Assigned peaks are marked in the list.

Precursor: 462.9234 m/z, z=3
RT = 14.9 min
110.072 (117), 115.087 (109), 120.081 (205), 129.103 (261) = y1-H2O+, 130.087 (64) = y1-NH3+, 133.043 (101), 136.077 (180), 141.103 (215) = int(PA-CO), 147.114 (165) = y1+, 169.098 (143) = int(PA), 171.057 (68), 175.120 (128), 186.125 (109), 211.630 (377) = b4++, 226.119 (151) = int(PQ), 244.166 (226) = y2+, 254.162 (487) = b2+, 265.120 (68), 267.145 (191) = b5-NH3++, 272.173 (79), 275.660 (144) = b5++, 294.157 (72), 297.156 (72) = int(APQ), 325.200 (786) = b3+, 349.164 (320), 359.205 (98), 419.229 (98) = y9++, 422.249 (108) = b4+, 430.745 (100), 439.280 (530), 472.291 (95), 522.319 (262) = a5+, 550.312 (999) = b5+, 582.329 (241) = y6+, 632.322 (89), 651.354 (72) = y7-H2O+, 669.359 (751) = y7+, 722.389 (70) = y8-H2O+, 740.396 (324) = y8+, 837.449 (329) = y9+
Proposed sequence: RPAPQPASGAN[-17.0265]IPK [favoured]
Observed mass: 1385.748 Da

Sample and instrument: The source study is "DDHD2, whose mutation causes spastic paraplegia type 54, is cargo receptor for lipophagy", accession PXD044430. Sample origin: Homo sapiens. Conditions of this sample: strain: 293T; material: cell lysate; genotype: FLAG-DDHD2 overexpression; treatment: oleic acid; extract: anti-FLAG immunoprecipitation. Cleaved with trypsin. Data were collected with HCD fragmentation on Orbitrap Fusion Lumos.